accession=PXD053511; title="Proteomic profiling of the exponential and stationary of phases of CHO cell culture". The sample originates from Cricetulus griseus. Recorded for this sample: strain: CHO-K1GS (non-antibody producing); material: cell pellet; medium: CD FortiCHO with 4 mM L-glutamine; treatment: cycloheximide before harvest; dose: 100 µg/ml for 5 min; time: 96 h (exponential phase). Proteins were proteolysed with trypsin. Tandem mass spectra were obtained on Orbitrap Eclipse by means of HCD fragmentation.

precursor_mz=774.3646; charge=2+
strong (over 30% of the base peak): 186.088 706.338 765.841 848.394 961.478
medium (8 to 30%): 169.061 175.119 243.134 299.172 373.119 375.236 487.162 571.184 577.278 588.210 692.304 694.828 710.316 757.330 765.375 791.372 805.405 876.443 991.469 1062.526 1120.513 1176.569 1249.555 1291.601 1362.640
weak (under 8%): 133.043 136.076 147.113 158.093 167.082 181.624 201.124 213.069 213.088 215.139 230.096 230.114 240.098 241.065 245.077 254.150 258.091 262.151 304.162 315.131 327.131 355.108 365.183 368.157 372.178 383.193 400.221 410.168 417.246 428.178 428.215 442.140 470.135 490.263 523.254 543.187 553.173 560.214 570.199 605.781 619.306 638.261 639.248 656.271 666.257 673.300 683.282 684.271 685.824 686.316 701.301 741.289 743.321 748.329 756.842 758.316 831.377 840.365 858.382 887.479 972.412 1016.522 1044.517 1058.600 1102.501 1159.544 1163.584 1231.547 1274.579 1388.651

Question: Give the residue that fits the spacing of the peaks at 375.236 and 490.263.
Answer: Peak-to-peak difference 115.027; matches aspartate (D), residue mass 115.027.

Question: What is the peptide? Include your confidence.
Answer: {"GQLEEDAVSEDLSR": "99%"}

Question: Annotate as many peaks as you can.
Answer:
  158.093 a2
  169.061 b2-NH3
  175.119 y1
  186.088 b2
  262.151 y2
  299.172 b3
  372.178 internal LEE
  375.236 y3
  400.221 a4
  428.215 b4
  490.263 y4
  619.306 y5
  706.338 y6
  743.321 b7
  805.405 y7
  876.443 y8
  991.469 y9
  1102.501 y10-H2O
  1120.513 y10
  1231.547 y11-H2O
  1249.555 y11
  1362.640 y12
Further peaks fit a co-eluting peptide: C(+57.02)PDNTLGVDC(+57.02)IER [z=2] - b2 258.091, y2 304.162, b3 373.119, y3 417.246, b4 487.162, y4 577.278, b5 588.210, y5 692.304, b7 758.316, y6 791.372, y7 848.394, y8 961.478, b9 972.412, y9 1062.526, y10 1176.569, y11 1291.601, y12 1388.651